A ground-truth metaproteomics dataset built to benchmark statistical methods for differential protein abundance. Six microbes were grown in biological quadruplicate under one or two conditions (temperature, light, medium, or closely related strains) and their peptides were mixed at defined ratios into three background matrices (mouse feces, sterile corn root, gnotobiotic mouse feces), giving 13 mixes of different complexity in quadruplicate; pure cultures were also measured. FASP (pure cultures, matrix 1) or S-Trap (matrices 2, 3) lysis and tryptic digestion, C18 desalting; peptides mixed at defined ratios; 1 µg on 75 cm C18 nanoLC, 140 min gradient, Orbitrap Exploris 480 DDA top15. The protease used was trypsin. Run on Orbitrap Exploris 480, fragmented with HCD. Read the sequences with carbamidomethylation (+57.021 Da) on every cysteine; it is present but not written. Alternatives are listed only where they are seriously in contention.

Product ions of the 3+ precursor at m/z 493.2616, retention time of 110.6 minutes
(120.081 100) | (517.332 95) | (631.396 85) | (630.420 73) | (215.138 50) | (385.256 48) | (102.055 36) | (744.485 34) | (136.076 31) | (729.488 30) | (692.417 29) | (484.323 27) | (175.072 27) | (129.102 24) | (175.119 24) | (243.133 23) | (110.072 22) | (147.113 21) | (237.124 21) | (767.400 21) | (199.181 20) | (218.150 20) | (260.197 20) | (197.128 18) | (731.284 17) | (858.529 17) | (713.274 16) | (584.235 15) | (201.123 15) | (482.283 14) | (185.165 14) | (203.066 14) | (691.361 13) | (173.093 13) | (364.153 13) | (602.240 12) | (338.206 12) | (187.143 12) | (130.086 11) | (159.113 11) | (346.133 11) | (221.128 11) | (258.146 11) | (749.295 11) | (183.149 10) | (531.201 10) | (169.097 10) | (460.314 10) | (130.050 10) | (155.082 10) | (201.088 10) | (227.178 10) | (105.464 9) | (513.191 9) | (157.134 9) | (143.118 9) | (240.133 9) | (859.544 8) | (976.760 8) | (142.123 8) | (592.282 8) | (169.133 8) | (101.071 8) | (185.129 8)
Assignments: 147.11: y1 | 260.20: y2 | 187.14: y3++ | 460.31: y4 | 517.33: y5 | 630.42: y6 | 729.49: y7 | 858.53: y8 | 203.07: b2 | 749.30: b8 | 129.10: y1-H2O | 130.09: y1-NH3 | 531.20: b6-H2O | 602.24: b7-H2O | 731.28: b8-H2O | 175.07: a2 | 240.13: int IGS-H2O | 258.15: int IGS | 102.06: imm. E
Likeliest peptide: DSSGTTAEVIGSILK - very high, 99%
Elemental formula: C62H108N16O25
Theoretical neutral mass: 1476.7672 Da
Mass error: -2.8 ppm
Matched intensity: 34%
Bond coverage: 9 of 14
Neutral mass: 1476.763 Da